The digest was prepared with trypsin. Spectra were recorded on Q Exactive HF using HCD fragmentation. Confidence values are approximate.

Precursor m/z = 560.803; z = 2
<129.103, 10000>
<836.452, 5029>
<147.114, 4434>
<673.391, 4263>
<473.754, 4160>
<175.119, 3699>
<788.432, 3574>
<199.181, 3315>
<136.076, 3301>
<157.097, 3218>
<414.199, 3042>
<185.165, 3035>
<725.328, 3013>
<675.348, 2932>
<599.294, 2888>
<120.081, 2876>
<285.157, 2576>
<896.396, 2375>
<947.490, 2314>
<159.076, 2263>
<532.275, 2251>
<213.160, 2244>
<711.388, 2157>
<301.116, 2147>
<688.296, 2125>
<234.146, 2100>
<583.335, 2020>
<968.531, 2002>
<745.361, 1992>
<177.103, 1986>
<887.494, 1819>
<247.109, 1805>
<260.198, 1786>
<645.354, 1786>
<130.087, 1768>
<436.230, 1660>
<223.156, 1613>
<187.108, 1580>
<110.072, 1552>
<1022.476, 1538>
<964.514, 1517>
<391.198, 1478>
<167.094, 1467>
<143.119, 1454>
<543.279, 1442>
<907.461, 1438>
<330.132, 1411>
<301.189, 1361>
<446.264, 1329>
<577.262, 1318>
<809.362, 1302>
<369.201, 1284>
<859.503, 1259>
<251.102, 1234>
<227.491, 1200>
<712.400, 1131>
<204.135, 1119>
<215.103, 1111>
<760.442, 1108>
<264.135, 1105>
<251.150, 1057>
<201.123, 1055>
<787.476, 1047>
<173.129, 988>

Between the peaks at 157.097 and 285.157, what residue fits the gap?
The residue matching the gap of 128.060 is glutamine (Q), residue mass 128.059.

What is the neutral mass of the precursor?
The neutral mass is 1119.591 Da, from (m/z − 1.00728) × 2.

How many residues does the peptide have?
9 residues in total.

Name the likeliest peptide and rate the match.
#1 GVQYLNE[Carbamidomethyl]IK, probability 0.90

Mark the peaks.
{"a2": 129.10, "y1-NH3": 130.09, "immonium Y": 136.08, "y1": 147.11, "b2": 157.10, "y2": 260.20, "b3": 285.16, "int. VQY": 391.20, "int. LNE[Carbamidomethyl]": 414.20, "y3": 446.26, "y7-H2O 2+": 473.75, "y4-NH3": 543.28, "int. YLNE[Carbamidomethyl]": 577.26, "y5": 673.39, "b6": 675.35, "y6": 836.45, "y7-NH3": 947.49, "y7": 964.51}

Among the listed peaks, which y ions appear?
y1, y2, y3, y5, y6 and y7.

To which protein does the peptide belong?
Elongation factor 2 (EEF2, P13639), residues 668 to 676.

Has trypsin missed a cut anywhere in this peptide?
Zero missed sites.

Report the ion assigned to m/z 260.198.
m/z 260.198, ion y2, the last 2 residues (IK), charge 1+.